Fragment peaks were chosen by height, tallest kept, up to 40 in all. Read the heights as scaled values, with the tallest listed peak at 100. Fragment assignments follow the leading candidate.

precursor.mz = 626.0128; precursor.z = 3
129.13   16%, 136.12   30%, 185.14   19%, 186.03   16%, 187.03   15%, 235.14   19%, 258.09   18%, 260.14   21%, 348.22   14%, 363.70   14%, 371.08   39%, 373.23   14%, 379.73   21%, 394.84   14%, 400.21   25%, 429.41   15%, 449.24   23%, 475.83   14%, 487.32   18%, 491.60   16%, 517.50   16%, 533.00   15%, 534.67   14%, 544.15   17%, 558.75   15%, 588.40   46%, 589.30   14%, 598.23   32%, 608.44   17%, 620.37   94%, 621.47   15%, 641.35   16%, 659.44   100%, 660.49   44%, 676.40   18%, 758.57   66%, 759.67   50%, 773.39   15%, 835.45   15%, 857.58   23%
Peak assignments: y(2) at 260.14 | y(3) at 373.23 | y(4) at 487.32 | y(5) at 588.40 | y(6) at 659.44 | y(7) at 758.57 | y(7)²⁺ at 379.73 | y(8) at 857.58 | y(8)²⁺ at 429.41 | b(2) at 185.14 | b(3) at 348.22 | y(1)-H2O at 129.13 | prec-H2O³⁺ at 620.37 | immonium Y at 136.12 | y(5) iso1 at 589.30 | y(6) iso1 at 660.49
Sequences that fit:
1. LAYVEWADAVVATNILK (prob. 99%)
Formula: C88H138N20O25
Calculated monoisotopic mass: 1875.0142 Da
Intensity explained: 54%
Backbone bonds with an ion: 9 of 16
Precursor neutral mass: 1875.017 Da

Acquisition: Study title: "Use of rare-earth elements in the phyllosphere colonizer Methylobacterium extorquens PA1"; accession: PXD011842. Origin (species): Methylorubrum extorquens PA1. Recorded for this sample: strain: PA1; material: bacterial cells; setting: in planta (Arabidopsis thaliana phyllosphere). Enzymatic digestion was performed using trypsin. Instrument: Orbitrap Fusion, HCD. Fragments were measured at unit resolution, so match them within 0.5 m/z.